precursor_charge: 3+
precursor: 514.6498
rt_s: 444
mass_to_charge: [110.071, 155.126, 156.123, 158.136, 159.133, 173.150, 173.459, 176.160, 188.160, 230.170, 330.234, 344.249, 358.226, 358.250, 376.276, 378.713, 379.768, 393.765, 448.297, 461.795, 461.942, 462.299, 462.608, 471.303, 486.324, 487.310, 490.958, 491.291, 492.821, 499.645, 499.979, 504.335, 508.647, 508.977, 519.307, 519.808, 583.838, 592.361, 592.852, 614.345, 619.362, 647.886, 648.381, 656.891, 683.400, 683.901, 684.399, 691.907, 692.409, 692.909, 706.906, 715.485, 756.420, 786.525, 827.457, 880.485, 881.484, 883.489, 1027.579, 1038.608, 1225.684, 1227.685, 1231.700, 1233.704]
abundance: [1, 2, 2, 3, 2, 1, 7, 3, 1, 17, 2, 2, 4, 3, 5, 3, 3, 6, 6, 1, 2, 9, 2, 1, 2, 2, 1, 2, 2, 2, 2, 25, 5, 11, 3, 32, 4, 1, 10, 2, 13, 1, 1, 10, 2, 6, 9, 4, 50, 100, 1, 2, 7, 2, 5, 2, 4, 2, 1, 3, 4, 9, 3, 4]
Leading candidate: (tmt)-QK(tmt)AHDQK(tmt) (very strong, 99%)
PTMs: a TMT 6/10/11-plex tag on the N-terminus, a TMT 6/10/11-plex tag on K2 and a TMT 6/10/11-plex tag on K7
Precursor mass error: -1.2 ppm
Backbone bonds with an ion: 6 of 6
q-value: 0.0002
Source protein: Tetraspanin-1 (TSPAN1, O60635)
Protein's organism: Homo sapiens
Measured neutral mass: 1540.928 Da
Residues the ladder does not order: none
Fragment assignments: y1 at 376.276; y2 at 504.335; y3 at 619.362; y4 at 756.420; y4^2+ at 378.713; y5 at 827.457; b1 at 358.226; b2 at 715.485; b2^2+ at 358.250; b3 at 786.525; b3^2+ at 393.765; b4^2+ at 462.299; b5 at 1038.608; b5^2+ at 519.808; b6^2+ at 583.838; y2-H2O at 486.324; y2-NH3 at 487.310; a1 at 330.234; p-H2O^3+ at 508.647; p-NH3^3+ at 508.977; H immonium at 110.071; intact tag at 230.170

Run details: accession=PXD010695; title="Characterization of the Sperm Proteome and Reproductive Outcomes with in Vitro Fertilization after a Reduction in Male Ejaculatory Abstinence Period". The sample was obtained from Homo sapiens. The sample: material: sperm from semen; clinical group: normal. The digesting enzyme was trypsin. MS2 spectra: HCD, acquired on Orbitrap Fusion.